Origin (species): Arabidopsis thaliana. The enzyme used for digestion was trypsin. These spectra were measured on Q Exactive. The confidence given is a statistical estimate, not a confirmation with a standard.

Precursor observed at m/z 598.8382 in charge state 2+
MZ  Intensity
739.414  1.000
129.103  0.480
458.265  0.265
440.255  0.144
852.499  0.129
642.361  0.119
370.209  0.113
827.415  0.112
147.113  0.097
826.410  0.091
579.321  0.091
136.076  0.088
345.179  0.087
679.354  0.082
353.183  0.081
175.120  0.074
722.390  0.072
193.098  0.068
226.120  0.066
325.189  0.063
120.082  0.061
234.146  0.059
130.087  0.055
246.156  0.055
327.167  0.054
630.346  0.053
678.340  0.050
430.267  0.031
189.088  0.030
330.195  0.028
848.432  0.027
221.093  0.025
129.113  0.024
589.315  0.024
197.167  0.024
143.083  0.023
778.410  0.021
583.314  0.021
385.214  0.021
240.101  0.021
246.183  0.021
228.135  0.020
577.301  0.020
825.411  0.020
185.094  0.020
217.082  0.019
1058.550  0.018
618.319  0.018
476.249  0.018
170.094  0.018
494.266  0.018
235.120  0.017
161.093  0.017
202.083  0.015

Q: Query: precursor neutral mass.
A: Subtract 1.00728 from the m/z and multiply the result by 2: 1195.662 Da.

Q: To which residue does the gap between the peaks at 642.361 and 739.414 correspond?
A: The match is proline (P): gap 97.053, residue mass 97.053.

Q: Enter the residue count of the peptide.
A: Length: 11 residues.

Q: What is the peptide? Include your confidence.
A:
#1 TDKLPPLGEAR	0.99

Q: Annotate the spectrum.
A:
| m/z | ion |
|---|---|
| 129.113 | R immonium |
| 175.120 | y_1 |
| 189.088 | a_2 |
| 217.082 | b_2 |
| 246.156 | y_2 |
| 327.167 | b_3-H2O |
| 345.179 | b_3 |
| 370.209 | y_7 2+ |
| 430.267 | a_4 |
| 440.255 | b_4-H2O |
| 458.265 | b_4 |
| 494.266 | int PPLGE |
| 642.361 | y_6 |
| 722.390 | y_7-NH3 |
| 739.414 | y_7 |
| 852.499 | y_8 |

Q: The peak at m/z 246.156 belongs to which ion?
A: The peak at m/z 246.156 is assigned to y_2, which represents the last 2 residues (AR), charge 1+.